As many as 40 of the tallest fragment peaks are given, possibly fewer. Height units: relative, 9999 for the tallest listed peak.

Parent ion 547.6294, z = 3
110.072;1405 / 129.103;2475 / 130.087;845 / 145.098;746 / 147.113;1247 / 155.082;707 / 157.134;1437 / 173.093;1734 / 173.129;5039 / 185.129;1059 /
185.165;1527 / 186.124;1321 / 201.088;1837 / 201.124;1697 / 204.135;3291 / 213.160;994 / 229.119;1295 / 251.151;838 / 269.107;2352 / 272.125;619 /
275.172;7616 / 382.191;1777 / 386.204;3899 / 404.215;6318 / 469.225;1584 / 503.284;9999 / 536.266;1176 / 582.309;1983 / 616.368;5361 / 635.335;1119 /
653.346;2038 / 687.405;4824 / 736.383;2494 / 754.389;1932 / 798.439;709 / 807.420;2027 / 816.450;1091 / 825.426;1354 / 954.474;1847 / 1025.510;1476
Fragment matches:
y1 +K: 147.113
y2 +G: 204.135
y3 +A: 275.172
y4 +E: 404.215
y5 +V: 503.284
y6 +L: 616.368
y7 +A: 687.405
y8 +E: 816.450
b2 +TV: 201.124
b4 +MH: 469.225
b5 +L: 582.309
b6 +A: 653.346
b7 +T: 754.389
b8 +A: 825.426
b9 +E: 954.474
b10 +A: 1025.510
y1-18: 129.103
y1-17: 130.087
y2-18: 186.124
y4-18: 386.204
y8-18: 798.439
b6-18: 635.335
b7-18: 736.383
b8-18: 807.420
a2: 173.129
int AT-28: 145.098
int AT-18: 155.082
int LA-28: 157.134
int AT: 173.093
int LA: 185.129
int LV-28: 185.165
int AE: 201.088
int LV: 213.160
int VE: 229.119
int HL: 251.151
int MH: 269.107
int AEA: 272.125
int MHL: 382.191
imm H: 110.072
Proposed peptide: TVMHLATAEALVEAGK 99%
Mods: none
Chemical formula: C71H121N19O23S
Precursor mass error: +3.7 ppm
Bonds covered: 13 of 15
Protein: ADP-ribosylhydrolase ARH1 (ADPRH, P54922)
Taxon: Homo sapiens

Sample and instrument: Sample source (organism): Homo sapiens. Note that fragmentation was by HCD.